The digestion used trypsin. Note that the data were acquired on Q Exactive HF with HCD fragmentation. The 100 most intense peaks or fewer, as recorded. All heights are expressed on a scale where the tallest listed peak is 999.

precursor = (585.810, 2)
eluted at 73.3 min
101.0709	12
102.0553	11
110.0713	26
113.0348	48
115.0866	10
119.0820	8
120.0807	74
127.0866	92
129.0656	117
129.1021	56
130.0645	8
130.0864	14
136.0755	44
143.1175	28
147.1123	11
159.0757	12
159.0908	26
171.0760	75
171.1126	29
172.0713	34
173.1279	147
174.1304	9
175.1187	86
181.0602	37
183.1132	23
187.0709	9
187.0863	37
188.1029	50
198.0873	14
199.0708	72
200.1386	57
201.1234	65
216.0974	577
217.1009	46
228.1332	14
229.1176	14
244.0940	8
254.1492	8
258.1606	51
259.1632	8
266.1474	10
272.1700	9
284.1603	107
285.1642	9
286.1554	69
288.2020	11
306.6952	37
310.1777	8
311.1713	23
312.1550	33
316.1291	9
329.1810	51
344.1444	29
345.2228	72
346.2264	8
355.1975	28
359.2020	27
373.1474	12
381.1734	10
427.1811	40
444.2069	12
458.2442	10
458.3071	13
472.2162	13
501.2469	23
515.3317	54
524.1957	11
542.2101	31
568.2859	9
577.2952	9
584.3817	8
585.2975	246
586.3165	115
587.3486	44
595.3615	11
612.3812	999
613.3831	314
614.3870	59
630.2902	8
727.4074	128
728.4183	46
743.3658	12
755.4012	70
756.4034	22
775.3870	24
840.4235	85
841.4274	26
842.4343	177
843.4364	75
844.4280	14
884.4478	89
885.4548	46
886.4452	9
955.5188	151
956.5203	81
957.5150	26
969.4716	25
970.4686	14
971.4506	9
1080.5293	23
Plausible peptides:
1) TNLDDPGIGLR (almost certain)
Chemical formula: C49H83N15O18 | Calculated mass: 1169.6041 Da | Bonds covered: 9 of 10 | Order not fixed by the main ion series: T1-N2
Marked peaks: 175.1187 [y1], 288.2020 [y2], 345.2228 [y3], 458.3071 [y4], 515.3317 [y5], 612.3812 [y6], 306.6952 [y6^2], 727.4074 [y7], 842.4343 [y8], 955.5188 [y9], 216.0974 [b2], 329.1810 [b3], 444.2069 [b4], 198.0873 [b2-H2O], 199.0708 [b2-NH3], 311.1713 [b3-H2O], 312.1550 [b3-NH3], 427.1811 [b4-NH3], 542.2101 [b5-NH3], 188.1029 [a2], 577.2952 [p-NH3^2], 143.1175 [internal-GI-CO], 171.1126 [internal-GI], 200.1386 [internal-NL-CO], 201.1234 [internal-LD-CO], 228.1332 [internal-NL], 229.1176 [internal-LD], 344.1444 [internal-LDD], 217.1009 [b2 M+1], 346.2264 [y3 M+1], 613.3831 [y6 M+1], 614.3870 [y6 M+2], 843.4364 [y8 M+1], 956.5203 [y9 M+1]